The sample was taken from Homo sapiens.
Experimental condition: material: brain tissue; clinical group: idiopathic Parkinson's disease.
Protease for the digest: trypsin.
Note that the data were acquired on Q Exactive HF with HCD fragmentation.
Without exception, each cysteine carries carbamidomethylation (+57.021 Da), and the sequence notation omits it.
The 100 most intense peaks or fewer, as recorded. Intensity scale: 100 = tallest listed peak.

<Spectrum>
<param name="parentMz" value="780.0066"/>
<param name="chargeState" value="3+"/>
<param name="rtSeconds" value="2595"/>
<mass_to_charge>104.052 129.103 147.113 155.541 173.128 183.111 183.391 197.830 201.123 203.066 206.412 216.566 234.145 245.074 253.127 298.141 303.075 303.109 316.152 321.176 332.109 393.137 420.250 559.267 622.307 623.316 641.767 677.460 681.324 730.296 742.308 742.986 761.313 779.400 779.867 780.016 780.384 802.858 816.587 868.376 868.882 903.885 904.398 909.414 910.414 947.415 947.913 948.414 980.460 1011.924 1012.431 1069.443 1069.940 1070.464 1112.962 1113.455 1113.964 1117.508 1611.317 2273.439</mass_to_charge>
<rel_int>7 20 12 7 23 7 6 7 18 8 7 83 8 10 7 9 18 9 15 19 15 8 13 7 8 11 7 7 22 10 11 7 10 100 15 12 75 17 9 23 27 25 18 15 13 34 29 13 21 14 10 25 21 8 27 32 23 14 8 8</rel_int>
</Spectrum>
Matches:
1. LSDESAMDEDKHATADSDVSSK (secure, 99%)
Mods: none | Chemical formula: C92H148N26O43S | Theoretical neutral mass: 2336.9914 Da | Precursor mass error: +2.8 ppm | Explained intensity: 55% | Bond coverage: 16 of 21 | Taxon: Homo sapiens
Marked peaks:
- y18++, 947.415
- y21++ iso1, 1113.455
- y18++ iso1, 947.913
- y16++ iso1, 868.882
- y21++, 1112.962
- y20++, 1069.443
- y17++, 903.885
- y16++, 868.376
- a2+, 173.128
- y21++ iso2, 1113.964
- y20++ iso1, 1069.940
- y10+, 980.460
- y1-H2O+, 129.103
- y3+, 321.176
- b2+, 201.123
- y15++, 802.858
- y9+, 909.414
- b3+, 316.152
- int SDE, 332.109
- y11+, 1117.508
- y19++, 1011.924
- y9+ iso1, 910.414
- y18++ iso2, 948.414
- y4+, 420.250
- y1+, 147.113
- y12++, 623.316
- y21+++, 742.308
- y19++ iso1, 1012.431
- b3-H2O+, 298.141
- y2+, 234.145
- y6+, 622.307
- int SD, 203.066
- M immonium, 104.052
- y11++, 559.267
- b2-H2O+, 183.111